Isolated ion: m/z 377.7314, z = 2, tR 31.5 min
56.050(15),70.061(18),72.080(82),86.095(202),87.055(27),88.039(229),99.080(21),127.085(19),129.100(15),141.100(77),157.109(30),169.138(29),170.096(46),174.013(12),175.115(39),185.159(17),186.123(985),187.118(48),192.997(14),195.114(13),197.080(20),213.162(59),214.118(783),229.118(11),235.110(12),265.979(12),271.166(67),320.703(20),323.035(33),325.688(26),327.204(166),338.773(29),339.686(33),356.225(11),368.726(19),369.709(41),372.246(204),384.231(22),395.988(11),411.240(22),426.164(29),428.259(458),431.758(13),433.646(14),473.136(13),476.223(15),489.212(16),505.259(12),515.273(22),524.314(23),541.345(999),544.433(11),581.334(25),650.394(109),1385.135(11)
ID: NVLGPVR (likely, 70%)
Fragment ions: y5 at 541.345; a2 at 186.123; b2 at 214.118; y4 at 428.259; Imm-L/I at 86.095; b3 at 327.204; Imm-V at 72.080; y1-H2O at 157.109; a1 at 87.055; y5-NH3 at 524.314; y4-NH3 at 411.240; b4 at 384.231; parent-H2O++ at 368.726

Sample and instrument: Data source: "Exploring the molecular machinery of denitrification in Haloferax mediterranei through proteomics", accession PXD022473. The biological source of the sample is Haloferax mediterranei ATCC 33500. Conditions of this sample: strain: R-4 (ATCC 33500); material: membrane fraction (detergent micelles); genotype: wild type; treatment: anaerobic with 50 mM nitrate (denitrifying); time: 6 days anaerobic incubation; medium: 20% salt water with 0.5% yeast extract; extract: Triton X-100 solubilised membrane proteins; method: reversed-phase peptide LC, positive ESI QTOF, Auto MS/MS. The protease used was trypsin. Acquired with CID fragmentation.